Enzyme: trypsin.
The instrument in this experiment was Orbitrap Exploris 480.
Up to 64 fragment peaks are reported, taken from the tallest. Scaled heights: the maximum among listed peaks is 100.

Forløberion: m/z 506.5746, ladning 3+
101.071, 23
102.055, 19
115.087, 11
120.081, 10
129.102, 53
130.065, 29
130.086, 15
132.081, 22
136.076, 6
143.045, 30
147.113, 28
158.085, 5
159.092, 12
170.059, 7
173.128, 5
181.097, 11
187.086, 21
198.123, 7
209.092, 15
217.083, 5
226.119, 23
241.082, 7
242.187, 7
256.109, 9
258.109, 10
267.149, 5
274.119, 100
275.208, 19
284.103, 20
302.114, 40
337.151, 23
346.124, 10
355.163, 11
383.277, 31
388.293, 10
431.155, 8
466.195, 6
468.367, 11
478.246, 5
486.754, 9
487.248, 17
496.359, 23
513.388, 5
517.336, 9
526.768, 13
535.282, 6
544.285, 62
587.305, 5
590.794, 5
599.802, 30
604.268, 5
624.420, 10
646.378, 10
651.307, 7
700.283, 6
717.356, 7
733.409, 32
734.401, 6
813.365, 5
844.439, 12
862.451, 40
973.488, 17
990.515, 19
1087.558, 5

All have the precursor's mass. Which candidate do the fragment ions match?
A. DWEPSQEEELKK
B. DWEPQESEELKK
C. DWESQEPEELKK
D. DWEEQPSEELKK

Select B (DWEPQESEELKK). Matched fragment ions of the b and y series: 10 for A, 12 for B, 9 for C and 10 for D.

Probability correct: 0.99
Peak labels: 274.12 -> a(2) | 544.29 -> y(9)^2 | 129.10 -> y(1)-H2O | 302.11 -> b(2) | 862.45 -> y(7) | 733.41 -> y(6) | 599.80 -> y(10)-H2O^2 | 147.11 -> y(1) | 101.07 -> imm. Q | 226.12 -> int PQ | 337.15 -> int EPQ-H2O | 284.10 -> b(2)-H2O | 102.06 -> imm. E | 275.21 -> y(2) | 990.52 -> y(8) | 487.25 -> y(8)-NH3^2 | 973.49 -> y(8)-NH3 | 130.09 -> y(1)-NH3 | 159.09 -> imm. W | 844.44 -> y(7)-H2O | 355.16 -> int EPQ | 646.38 -> y(5) | 388.29 -> y(3) | 346.12 -> int ESE | 258.11 -> int QE | 517.34 -> y(4) | 486.75 -> y(8)-H2O^2 | 431.16 -> b(3) | 242.19 -> int LK | 198.12 -> int PQ-CO | 535.28 -> y(9)-H2O^2 | 700.28 -> int PQESEE | 217.08 -> int ES | 1087.56 -> y(9)